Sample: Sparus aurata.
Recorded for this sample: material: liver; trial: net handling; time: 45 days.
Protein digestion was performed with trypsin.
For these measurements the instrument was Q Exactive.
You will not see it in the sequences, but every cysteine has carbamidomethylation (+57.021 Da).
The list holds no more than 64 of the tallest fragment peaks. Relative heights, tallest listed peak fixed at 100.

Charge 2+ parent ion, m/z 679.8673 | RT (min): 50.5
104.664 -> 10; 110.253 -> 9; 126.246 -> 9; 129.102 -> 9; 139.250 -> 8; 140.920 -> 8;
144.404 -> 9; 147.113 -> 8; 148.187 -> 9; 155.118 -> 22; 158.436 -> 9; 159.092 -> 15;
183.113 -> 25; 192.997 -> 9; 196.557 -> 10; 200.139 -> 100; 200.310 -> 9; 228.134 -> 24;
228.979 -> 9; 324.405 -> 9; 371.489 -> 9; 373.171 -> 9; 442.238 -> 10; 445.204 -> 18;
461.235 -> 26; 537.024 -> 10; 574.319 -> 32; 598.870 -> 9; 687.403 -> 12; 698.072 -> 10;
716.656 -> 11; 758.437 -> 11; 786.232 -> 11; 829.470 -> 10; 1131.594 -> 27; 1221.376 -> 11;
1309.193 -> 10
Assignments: y1 +K 147.11; y4 +ANE 461.24; y5 +I 574.32; y6 +I 687.40; y7 +A 758.44; y8 +A 829.47; y11 +STN 1131.59; b2 +NI 228.13; y1-H2O 129.10; y3-NH3 373.17; a2 200.14
Likeliest peptide: NISTNAAIIANEK
Confidence: confident, 99%
Formula: C57H99N17O21
Precursor mass error: -0.1 ppm
Intensity explained: 48%
Cleavages seen: 7 of 12
Taxon: Sparus aurata
Observed mass: 1357.720 Da
Residues the ladder does not order: N1-I2, S3-N5, A10-E12